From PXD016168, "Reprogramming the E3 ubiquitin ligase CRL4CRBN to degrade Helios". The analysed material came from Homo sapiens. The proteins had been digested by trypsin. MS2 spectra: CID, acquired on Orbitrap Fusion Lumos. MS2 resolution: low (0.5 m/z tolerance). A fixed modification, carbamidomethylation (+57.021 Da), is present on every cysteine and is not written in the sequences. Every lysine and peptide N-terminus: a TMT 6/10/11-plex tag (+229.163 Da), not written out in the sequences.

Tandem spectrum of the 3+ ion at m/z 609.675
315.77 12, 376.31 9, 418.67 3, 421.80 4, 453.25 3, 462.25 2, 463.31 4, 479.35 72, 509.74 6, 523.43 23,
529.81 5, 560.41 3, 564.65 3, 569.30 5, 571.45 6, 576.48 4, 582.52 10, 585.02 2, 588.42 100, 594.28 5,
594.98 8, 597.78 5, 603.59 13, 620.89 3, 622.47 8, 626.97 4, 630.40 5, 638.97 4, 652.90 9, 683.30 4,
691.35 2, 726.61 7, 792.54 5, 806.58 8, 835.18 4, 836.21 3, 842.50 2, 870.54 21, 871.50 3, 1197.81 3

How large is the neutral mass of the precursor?
Neutral mass: 1826.003 Da; formula: (m/z − 1.00728) × 3.

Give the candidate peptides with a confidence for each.
REDIVDTM(+15.99)VFK
Confidence in the match: 0.99

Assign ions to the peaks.
315.77 → b3^2+
376.31 → y1
421.80 → b5^2+
479.35 → b6^2+
523.43 → y2
529.81 → b7^2+
603.59 → b8^2+
622.47 → y3
630.40 → b3
652.90 → b9^2+
726.61 → b10^2+
842.50 → b5
870.54 → y5
871.50 → y5 13C
1197.81 → y8

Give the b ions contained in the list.
b3, b5, b6, b7, b8, b9 and b10.

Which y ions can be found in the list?
y1, y2, y3, y5 and y8.

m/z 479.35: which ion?
m/z 479.35 is assigned as b6^2+, that is, the first 6 residues (REDIVD), charge 2+.